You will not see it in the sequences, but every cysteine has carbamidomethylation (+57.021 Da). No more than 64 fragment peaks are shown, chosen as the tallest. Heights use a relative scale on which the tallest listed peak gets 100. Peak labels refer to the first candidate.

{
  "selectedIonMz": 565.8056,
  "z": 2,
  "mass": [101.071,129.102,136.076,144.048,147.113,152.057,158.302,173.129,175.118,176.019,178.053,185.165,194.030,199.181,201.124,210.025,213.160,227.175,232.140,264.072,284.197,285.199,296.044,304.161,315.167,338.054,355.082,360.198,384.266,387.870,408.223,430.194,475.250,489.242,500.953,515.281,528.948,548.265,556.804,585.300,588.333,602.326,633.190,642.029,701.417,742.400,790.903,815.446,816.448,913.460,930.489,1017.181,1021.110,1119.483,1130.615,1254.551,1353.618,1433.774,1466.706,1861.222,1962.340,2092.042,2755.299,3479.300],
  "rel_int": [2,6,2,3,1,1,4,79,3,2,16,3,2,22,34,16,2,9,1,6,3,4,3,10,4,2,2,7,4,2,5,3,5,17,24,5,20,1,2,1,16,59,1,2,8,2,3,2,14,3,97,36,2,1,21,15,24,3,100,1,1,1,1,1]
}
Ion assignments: y1 = 147.113, y4 = 475.250, y5 = 588.333, y6 = 701.417, y7 = 816.448, y8 = 930.489, y9++ = 515.281, b2 = 201.124, b3 = 315.167, b4 = 430.194, y1-H2O = 129.102, y8-NH3 = 913.460, a2 = 173.129, parent-H2O++ = 556.804
Suggested sequence: TVNDILDNVK
How sure: 99%
Lower-ranked matches: none
PTMs: none | Elemental formula: C48H83N13O18 | Theoretical neutral mass: 1129.5979 Da | Mass error: -1.1 ppm | Explained intensity: 37% | Cleavages seen: 7 of 9 | Protein's organism: Escherichia coli | Precursor neutral mass: 1129.597 Da | Stretches of unproven order: D7-V9

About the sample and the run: The sample was sourced from Escherichia coli. Sample details: strain: chi1488 (minicell-producing); material: minicells (cell poles); extract: anti-GFP pull-down of MS2-GFP-bound RNA, on-bead tryptic digest. Protease: trypsin. The instrument was Q Exactive Plus. The software merged each recognised isotope cluster into one peak at charge 1.